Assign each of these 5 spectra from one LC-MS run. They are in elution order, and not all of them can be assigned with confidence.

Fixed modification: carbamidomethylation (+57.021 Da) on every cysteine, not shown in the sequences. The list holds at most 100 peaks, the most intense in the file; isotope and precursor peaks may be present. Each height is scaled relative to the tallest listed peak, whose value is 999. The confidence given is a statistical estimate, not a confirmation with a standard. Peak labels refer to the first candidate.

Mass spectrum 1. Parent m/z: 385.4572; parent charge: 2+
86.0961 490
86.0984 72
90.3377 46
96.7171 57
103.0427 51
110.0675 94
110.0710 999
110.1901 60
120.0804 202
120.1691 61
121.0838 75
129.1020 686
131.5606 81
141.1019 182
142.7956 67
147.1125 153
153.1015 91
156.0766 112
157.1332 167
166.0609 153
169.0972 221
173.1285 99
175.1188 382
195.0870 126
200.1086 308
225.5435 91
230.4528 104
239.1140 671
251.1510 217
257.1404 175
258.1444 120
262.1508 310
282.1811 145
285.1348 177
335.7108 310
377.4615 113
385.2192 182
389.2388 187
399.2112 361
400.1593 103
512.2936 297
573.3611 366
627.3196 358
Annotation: none made
Interpretation: unidentified

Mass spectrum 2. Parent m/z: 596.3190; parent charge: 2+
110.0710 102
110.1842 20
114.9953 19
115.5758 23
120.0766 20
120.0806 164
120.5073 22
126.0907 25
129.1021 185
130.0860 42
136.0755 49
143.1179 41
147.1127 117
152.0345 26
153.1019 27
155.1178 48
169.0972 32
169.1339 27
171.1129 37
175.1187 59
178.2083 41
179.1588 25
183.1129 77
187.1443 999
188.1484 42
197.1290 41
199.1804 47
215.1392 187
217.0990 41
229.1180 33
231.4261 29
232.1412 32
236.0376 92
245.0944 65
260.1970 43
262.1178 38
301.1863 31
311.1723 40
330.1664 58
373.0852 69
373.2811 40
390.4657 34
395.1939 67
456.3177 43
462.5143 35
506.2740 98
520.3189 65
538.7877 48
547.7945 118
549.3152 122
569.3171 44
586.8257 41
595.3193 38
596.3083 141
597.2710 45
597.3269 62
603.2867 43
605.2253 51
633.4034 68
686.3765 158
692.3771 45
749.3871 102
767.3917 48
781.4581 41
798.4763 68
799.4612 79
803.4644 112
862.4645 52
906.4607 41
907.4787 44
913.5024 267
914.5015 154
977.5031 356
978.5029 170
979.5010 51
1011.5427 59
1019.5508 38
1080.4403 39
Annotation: none made
Interpretation: no reliable match

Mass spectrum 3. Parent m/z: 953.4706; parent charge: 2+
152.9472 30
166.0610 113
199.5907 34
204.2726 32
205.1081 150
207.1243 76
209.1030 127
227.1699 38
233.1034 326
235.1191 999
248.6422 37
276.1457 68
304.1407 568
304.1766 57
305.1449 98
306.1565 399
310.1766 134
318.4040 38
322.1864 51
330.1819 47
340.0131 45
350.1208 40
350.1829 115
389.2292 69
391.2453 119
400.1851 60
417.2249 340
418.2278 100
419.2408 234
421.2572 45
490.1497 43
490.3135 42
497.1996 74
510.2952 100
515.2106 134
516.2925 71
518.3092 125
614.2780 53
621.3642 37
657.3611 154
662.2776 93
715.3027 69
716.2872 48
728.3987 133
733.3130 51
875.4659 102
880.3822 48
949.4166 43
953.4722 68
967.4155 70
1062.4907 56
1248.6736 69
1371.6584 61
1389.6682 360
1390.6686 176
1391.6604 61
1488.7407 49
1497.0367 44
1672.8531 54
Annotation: none made
Interpretation: unknown

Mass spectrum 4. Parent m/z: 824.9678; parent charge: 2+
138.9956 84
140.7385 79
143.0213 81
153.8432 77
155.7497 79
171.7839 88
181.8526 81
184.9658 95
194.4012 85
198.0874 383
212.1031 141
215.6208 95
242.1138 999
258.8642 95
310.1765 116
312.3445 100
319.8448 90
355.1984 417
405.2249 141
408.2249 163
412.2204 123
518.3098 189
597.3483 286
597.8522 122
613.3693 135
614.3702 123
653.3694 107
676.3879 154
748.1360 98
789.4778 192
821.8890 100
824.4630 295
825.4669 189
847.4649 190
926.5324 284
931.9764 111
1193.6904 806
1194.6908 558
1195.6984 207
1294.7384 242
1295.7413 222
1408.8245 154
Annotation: none made
Interpretation: unassigned

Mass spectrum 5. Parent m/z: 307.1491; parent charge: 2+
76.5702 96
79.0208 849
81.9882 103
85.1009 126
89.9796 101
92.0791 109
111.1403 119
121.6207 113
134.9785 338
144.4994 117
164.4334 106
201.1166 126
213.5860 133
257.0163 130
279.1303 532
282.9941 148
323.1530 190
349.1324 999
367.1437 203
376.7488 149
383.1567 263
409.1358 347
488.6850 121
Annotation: none made
Interpretation: no peptide assigned

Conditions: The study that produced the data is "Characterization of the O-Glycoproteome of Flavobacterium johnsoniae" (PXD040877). Material from Flavobacterium johnsoniae UW101 was analysed. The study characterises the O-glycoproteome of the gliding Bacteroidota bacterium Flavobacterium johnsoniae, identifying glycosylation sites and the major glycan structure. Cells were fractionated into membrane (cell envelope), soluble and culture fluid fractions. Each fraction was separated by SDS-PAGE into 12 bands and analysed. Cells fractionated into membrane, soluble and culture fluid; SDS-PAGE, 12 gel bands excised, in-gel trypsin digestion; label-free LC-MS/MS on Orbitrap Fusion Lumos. Experimental condition: strain: UW101; extract: SDS-PAGE gel bands, trypsin digest. The peptides come from proteins digested with trypsin. Mass spectrometer: Orbitrap Fusion Lumos.